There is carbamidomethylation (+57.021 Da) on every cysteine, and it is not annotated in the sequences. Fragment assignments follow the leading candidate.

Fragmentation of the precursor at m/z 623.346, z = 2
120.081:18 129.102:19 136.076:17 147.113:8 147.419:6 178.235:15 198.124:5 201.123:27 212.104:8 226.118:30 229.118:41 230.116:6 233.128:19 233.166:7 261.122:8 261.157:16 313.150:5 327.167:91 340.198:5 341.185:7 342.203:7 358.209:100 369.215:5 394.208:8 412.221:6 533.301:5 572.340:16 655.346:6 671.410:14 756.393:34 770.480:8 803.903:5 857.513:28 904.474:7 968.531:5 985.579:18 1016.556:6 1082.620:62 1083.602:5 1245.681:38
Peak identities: y3+ at 358.209, y10+ at 1082.620, precursor+ at 1245.681, int PQ at 226.118, y8+ at 857.513, int VT at 201.123, y1-H2O+ at 129.102, a2+ at 233.128, y9+ at 985.579, Imm-Y at 136.076, y2+ at 261.157, y5+ at 572.340, y6+ at 671.410, b2+ at 261.122, y7+ at 770.480, int PN at 212.104, y1+ at 147.113, y3-NH3+ at 341.185, int PQSV at 412.221, y10-NH3++ at 533.301, y3-H2O+ at 340.198, int PQ-CO at 198.124, int PQS at 313.150, y9-NH3+ at 968.531
Best hit: YPQSVVTIPNK [0.99]
Molecular formula: C57H92N14O17
Intensity explained: 64%
Bonds covered: 9 of 10
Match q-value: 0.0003
Protein match: Unconventional myosin-IXa-like isoform X1 (LOC113503375, A0A7E5WK61)
Location: 1187-1197
Measured neutral mass: 1244.677 Da
Residues whose order the peaks leave open: T7-I8

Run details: The study's record names Spodoptera frugiperda and Trichoplusia ni. Conditions of this sample: strain: High Five; material: cells; extract: tryptic peptides, high pH reversed-phase prefractionated; method: MaxQuant Andromeda peak list, HCD FTMS. enzyme=trypsin. Charge deconvolution was applied to those fragments whose charge was readable.